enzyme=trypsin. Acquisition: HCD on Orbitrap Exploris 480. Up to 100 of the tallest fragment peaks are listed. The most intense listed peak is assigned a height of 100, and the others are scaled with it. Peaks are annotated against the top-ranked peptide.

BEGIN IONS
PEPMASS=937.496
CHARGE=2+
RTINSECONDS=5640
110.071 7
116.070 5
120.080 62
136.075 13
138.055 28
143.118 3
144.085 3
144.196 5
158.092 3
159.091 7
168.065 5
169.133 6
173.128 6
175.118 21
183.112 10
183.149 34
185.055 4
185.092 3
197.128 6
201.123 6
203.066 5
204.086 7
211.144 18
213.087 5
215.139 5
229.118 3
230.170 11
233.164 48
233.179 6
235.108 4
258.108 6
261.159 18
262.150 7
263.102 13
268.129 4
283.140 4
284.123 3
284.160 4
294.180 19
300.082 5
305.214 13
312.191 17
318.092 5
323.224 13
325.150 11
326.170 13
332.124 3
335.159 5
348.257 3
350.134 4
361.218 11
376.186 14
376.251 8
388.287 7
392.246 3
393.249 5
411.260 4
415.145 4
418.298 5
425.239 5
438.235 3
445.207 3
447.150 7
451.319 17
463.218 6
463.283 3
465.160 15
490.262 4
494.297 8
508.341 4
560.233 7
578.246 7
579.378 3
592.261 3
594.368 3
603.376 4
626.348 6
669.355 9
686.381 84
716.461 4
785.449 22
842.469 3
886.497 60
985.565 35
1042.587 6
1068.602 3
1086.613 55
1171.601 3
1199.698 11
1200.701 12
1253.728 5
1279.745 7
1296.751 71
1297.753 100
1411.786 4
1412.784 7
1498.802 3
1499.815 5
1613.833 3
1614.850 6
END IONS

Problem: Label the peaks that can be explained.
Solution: 1297.753 -> y_12 isotope, 686.381 -> y_6, 1296.751 -> y_12, 120.080 -> imm F, 886.497 -> y_8, 1086.613 -> y_10, 233.164 -> a_2, 985.565 -> y_9, 183.149 -> internal PI-CO, 785.449 -> y_7, 175.118 -> y_1, 294.180 -> internal PIT-H2O, 211.144 -> internal PI, 261.159 -> b_2, 312.191 -> internal PIT, 465.160 -> internal FDSD, 376.186 -> b_3, 326.170 -> internal DPI, 263.102 -> internal FD, 1200.701 -> y_11 isotope, 361.218 -> y_3, 1199.698 -> y_11, 183.112 -> internal TV-H2O, 669.355 -> y_6-NH3, 262.150 -> y_2, 578.246 -> b_5, 1412.784 -> y_13 isotope, 560.233 -> b_5-H2O, 1614.850 -> y_15 isotope, 197.128 -> internal VP, 463.218 -> b_4, 173.128 -> internal TV-CO, 169.133 -> internal VP-CO, 201.123 -> internal TV, 425.239 -> internal VPVE, 213.087 -> internal DP, 300.082 -> internal DSD-H2O, 215.139 -> internal IT, 203.066 -> internal DS, 318.092 -> internal DSD, 1499.815 -> y_14 isotope, 350.134 -> internal FDS, 235.108 -> internal FD-CO, 1411.786 -> y_13, 185.055 -> internal DS-H2O, 411.260 -> internal PITV, 415.145 -> internal DSDP, 490.262 -> y_4, 158.092 -> y_1-NH3, 1498.802 -> y_14, 445.207 -> b_4-H2O, 1613.833 -> y_15, 185.092 -> internal DP-CO, 229.118 -> internal VE, 332.124 -> internal FDS-H2O, 1068.602 -> y_10-H2O

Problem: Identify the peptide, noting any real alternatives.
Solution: LFDSDPITVTVPVEVSR
How sure: 0.99